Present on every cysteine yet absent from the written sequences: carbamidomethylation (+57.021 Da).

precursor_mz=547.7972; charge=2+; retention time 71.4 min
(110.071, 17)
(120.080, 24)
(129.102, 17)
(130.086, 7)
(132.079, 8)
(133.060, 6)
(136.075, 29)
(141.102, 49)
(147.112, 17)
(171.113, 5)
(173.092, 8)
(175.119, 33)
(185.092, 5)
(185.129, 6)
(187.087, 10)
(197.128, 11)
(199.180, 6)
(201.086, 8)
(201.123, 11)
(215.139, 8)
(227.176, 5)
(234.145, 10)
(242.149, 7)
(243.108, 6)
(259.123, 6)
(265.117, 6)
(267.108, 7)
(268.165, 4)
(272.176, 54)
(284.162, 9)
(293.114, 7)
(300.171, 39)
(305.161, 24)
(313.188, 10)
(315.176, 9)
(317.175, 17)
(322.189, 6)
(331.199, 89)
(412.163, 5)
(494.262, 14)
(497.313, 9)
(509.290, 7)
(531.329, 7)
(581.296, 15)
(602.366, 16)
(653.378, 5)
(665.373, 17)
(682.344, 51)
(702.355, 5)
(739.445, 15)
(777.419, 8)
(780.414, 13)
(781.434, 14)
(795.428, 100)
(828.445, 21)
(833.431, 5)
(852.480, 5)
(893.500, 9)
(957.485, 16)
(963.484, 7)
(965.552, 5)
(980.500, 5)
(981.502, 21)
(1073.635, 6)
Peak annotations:
- 147.11: y1 +K
- 234.15: y2 +S
- 331.20: y3 +P
- 494.26: y4 +Y
- 581.30: y5 +S
- 682.34: y6 +T
- 795.43: y7 +L
- 981.50: y8 +W
- 300.17: b2 +IW
- 129.10: y1-H2O
- 130.09: y1-NH3
- 313.19: y3-H2O
- 777.42: y7-H2O
- 963.48: y8-H2O
- 272.18: a2
- 185.09: internal-PS
- 197.13: internal-LT-H2O
- 215.14: internal-LT
- 136.08: imm Y
Possible sequences:
#1 IWLTSYPSK (confidence 99%)
Mods: none
Molecular formula: C53H79N11O14
Error: -0.9 ppm
Share of listed intensity explained: 51%

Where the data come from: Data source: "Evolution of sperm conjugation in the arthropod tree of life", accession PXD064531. Conditions of this sample: organism: Cuerna striata; material: spermatostyles (pooled from several males); extract: SDS-PAGE gel slice, in-gel tryptic digest; fraction: gel slice 2. Digest: trypsin. The mass spectrometer was Orbitrap Fusion Lumos.